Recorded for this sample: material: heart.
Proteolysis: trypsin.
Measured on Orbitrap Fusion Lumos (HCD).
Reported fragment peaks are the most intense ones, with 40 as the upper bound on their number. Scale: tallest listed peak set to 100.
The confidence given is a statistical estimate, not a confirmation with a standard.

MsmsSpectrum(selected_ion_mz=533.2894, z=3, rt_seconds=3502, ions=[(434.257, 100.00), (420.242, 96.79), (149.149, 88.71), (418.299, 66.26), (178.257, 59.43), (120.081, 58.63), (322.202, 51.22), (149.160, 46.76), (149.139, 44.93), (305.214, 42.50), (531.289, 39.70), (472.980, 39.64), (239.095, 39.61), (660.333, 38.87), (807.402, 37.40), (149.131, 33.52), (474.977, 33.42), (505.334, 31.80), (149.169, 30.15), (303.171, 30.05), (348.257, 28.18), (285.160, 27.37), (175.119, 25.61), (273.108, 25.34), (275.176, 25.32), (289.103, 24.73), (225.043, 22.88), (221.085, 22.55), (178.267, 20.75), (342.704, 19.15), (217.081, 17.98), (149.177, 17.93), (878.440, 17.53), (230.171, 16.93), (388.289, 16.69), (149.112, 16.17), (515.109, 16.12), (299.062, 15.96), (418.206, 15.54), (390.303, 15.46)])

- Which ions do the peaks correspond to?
  120.081 imm. F | 175.119 y1 | 305.214 tag ion | 390.303 a1 | 418.206 y3 | 418.299 b1 | 531.289 y4 | 660.333 y5 | 807.402 y6 | 878.440 y7

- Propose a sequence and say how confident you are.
  1) [TMTpro]-INTSAFELNER (99%)

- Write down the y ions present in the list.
  y1, y3, y4, y5, y6 and y7.

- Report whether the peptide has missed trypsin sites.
  Zero.

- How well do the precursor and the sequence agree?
  +2.0 ppm, based on a calculated m/z of 533.2884.